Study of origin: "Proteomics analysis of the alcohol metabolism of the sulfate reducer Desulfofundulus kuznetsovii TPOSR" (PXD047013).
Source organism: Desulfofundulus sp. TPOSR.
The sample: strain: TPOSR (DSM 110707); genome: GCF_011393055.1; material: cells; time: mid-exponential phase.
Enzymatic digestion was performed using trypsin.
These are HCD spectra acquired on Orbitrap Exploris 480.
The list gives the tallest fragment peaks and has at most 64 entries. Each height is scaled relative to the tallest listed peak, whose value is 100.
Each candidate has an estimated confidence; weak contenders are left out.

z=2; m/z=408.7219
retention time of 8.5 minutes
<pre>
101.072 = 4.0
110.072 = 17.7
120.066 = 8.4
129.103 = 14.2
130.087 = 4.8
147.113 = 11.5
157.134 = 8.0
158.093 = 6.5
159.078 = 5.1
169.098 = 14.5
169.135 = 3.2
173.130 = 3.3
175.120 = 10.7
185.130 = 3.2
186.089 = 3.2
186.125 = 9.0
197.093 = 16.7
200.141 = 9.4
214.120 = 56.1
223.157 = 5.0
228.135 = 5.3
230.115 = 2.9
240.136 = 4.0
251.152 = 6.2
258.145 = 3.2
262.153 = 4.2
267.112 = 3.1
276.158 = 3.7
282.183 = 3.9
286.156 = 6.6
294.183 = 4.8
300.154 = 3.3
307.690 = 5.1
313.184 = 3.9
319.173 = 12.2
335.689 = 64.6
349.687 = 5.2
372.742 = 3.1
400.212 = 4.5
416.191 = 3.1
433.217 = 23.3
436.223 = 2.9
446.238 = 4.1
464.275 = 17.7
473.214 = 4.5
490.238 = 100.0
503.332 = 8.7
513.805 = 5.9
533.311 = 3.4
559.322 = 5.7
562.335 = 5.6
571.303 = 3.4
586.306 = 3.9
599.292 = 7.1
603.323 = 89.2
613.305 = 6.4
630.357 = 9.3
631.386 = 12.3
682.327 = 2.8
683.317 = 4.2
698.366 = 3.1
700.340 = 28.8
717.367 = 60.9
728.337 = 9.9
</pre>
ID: VNLGNGSR
Conf.: 0.99
Molecular formula: C32H57N13O12 | Theoretical neutral mass: 815.4250 Da | Precursor mass error: +5.2 ppm | Intensity explained: 56% | Backbone bonds with an ion: 7 of 7 | From protein: Arginine--tRNA ligase (argS, A0A1M6KBN1) | Location: 121-128
Peak identities:
y1 +R: 175.120
y2 +S: 262.153
y3 +G: 319.173
y4 +N: 433.217
y5 +G: 490.238
y6 +L: 603.323
y7 +N: 717.367
b2 +VN: 214.120
y1-17: 158.093
y4-17: 416.191
y5-17: 473.214
y7-17: 700.340
b2-17: 197.093
a2: 186.125
precursor-17^2: 400.212
int NL-28: 200.141
int NL: 228.135